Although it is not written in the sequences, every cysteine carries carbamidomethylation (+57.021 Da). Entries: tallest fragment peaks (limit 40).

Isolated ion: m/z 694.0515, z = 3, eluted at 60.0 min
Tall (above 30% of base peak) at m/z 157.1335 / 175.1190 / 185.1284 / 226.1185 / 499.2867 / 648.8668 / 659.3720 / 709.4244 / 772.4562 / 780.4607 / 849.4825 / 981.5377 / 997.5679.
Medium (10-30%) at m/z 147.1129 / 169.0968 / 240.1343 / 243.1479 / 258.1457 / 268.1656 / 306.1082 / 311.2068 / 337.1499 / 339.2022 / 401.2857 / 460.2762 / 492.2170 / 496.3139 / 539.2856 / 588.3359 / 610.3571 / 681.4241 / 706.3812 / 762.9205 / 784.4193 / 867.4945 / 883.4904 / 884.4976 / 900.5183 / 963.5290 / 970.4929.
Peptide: ALENKLDPVIGRDEEIIR (probable)
Modified residues: none | Matched intensity: 33% | Cleavages seen: 7 of 17 | Protein: Chaperone protein ClpB (clpB, P71404) | Protein positions: 170-187 | Precursor neutral mass: 2079.133 Da
Peaks accounted for:
- 157.1335: a2
- 175.1190: y1
- 185.1284: b2
- 401.2857: y3
- 539.2856: b5-NH3
- 648.8668: y11++
- 659.3720: y5
- 706.3812: y12++
- 762.9205: y13++
- 784.4193: b7
- 970.4929: y8-NH3

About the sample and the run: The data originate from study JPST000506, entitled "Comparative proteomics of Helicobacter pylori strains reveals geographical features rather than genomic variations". Sample conditions: organism: Helicobacter pylori. Proteolysis: trypsin.